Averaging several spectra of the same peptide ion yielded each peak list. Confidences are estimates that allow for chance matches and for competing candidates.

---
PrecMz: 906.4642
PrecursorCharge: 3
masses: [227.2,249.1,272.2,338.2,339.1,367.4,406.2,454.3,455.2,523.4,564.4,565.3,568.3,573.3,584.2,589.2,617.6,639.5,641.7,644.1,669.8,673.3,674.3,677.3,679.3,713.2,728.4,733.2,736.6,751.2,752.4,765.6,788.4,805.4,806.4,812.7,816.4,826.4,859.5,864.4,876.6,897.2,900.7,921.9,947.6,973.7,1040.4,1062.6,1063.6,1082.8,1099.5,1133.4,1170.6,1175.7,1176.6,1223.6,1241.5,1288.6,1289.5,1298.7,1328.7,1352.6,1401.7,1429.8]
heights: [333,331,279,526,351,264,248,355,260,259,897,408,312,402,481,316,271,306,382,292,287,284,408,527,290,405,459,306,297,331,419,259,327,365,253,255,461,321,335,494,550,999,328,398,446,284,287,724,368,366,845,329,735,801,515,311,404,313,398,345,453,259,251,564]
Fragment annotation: 338.2 (y2 +YR), 564.4 (y4 +PE), 677.3 (y5 +I), 805.4 (y6 +Q), 876.6 (y7 +A), 947.6 (y8 +A), 1062.6 (y9 +N(deam)), 1175.7 (y10 +L), 1288.6 (y11 +I), 1401.7 (y12 +L), 816.4 (b7), 1429.8 (b13), 921.9 (b17²⁺), 249.1 (a2), 900.7 (precursor-H2O³⁺), 565.3 (y4+i), 1063.6 (y9+i), 1176.6 (y10+i)
Match: LYQPQDATTNPSLILN(deam)AAQIPEYR
Match confidence: 0.99
Close rivals: none
Formula: C121H189N31O40 | Calculated monoisotopic mass: 2716.3708 Da | Protein's organism: Escherichia coli

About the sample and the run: Source species: Escherichia coli. These are HCD spectra. Expect fragment mass errors of up to 0.5 m/z.